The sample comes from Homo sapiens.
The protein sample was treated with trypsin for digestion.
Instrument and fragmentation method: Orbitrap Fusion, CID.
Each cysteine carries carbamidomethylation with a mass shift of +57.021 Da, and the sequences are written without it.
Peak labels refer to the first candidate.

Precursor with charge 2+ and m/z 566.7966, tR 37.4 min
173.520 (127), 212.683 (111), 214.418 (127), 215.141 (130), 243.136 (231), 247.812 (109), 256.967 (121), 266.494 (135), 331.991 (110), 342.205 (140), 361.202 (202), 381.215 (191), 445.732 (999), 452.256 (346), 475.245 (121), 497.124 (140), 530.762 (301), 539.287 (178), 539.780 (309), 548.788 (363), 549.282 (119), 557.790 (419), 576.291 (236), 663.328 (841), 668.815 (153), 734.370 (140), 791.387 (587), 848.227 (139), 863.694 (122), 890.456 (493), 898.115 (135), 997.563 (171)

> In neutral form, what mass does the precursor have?
Result 1131.579 Da; calc: (m/z − 1.00728) × 2.

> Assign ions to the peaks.
y2 at 361.20, y3 at 475.25, y4 at 576.29, y5 at 663.33, y6 at 734.37, y7 at 791.39, y8 at 890.46, y8++ at 445.73, b2 at 243.14, b3 at 342.21, b4-H2O at 381.22, b5-H2O at 452.26, b6-H2O at 539.29, a2 at 215.14, p-H2O++ at 557.79

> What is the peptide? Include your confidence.
EIVGASTNWR
Probability correct: 99%
Lower-ranked matches: n/a